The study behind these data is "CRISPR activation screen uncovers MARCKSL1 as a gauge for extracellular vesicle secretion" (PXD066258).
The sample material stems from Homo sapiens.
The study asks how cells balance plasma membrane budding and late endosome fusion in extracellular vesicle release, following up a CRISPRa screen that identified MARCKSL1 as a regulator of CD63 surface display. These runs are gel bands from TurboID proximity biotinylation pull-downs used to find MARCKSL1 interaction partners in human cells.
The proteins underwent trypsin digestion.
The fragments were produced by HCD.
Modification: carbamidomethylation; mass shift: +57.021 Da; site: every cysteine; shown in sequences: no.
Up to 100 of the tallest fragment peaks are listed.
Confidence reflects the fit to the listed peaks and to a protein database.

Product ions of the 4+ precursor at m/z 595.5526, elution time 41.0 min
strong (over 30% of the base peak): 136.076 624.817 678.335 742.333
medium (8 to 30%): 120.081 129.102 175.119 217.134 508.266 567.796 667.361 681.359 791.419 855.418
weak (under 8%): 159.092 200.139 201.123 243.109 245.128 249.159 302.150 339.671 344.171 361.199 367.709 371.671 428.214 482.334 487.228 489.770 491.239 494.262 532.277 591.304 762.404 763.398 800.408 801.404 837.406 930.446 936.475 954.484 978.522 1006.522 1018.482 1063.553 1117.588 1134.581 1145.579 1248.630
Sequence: GRKWFSPFGANLYLSM[Oxidation]FWR, 0.99
Modifications: oxidation on M16
Precursor error: +1.3 ppm
Explained intensity: 89%
Backbone bonds with an ion: 11 of 18
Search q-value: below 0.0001
Protein: Bifunctional ligase/repressor BirA (birA, P06709)
Location: 120-138
Organism: Escherichia coli
Ions assigned:
* 120.081 = Imm-F
* 136.076 = Imm-Y
* 159.092 = Imm-W
* 175.119 = y1
* 201.123 = int. LS
* 217.134 = int. PF-CO
* 243.109 = int. GAN
* 245.128 = int. PF
* 302.150 = int. PFG
* 339.671 = y5-CH4SO++
* 344.171 = y2-NH3
* 361.199 = y2
* 371.671 = y5++
* 428.214 = y6++
* 487.228 = int. PFGAN
* 491.239 = y3-NH3
* 508.266 = y3
* 532.277 = b9++
* 567.796 = b10++
* 591.304 = y4-CH4SO
* 624.817 = b11++
* 678.335 = y11-H2O++
* 681.359 = b12++
* 742.333 = y5
* 762.404 = b6
* 791.419 = y6-CH4SO
* 837.406 = y6-H2O
* 855.418 = y6
* 936.475 = b16++
* 954.484 = y7-CH4SO
* 1006.522 = b8
* 1018.482 = y7
* 1063.553 = b9
* 1134.581 = b10
* 1248.630 = b11